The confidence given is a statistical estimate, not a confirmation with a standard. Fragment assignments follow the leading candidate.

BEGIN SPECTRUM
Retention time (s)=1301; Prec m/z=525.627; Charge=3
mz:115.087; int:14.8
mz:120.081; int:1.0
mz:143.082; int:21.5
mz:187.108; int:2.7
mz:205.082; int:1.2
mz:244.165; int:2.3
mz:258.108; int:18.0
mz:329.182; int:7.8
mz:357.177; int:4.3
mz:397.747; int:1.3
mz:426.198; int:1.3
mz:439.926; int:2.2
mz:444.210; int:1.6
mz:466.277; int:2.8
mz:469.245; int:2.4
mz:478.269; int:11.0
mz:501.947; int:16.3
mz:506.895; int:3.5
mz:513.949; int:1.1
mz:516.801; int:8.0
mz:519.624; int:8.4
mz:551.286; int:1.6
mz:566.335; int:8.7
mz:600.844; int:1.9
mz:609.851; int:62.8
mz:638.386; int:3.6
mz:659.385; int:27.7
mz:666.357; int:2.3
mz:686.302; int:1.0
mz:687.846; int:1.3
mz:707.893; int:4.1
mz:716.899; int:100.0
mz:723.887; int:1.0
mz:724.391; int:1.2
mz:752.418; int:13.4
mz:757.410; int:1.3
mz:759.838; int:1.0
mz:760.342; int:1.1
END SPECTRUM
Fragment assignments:
a2 115.087
b2 143.082
int VS 187.108
y2 244.165
b3 258.108
a4 329.182
b4 357.177
y7²⁺ 397.747
b5-H2O 426.198
y12³⁺ 439.926
b5 444.210
y8²⁺ 466.277
b9²⁺ 469.245
y13³⁺ 478.269
y14³⁺ 501.947
y9²⁺ 516.801
precursor-H2O³⁺ 519.624
y10²⁺ 566.335
y11-H2O²⁺ 600.844
y11²⁺ 609.851
y6 638.386
y12²⁺ 659.385
b13²⁺ 666.357
y13-H2O²⁺ 707.893
y13²⁺ 716.899
y14²⁺ 752.418
Top candidate: AADVSVTHRPPLSPK 99%
Formula: C69H115N21O21; Bonds covered: 10 of 14

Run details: Sample conditions: run type: standard. Fragmentation = HCD. Origin: chemical peptide synthesis.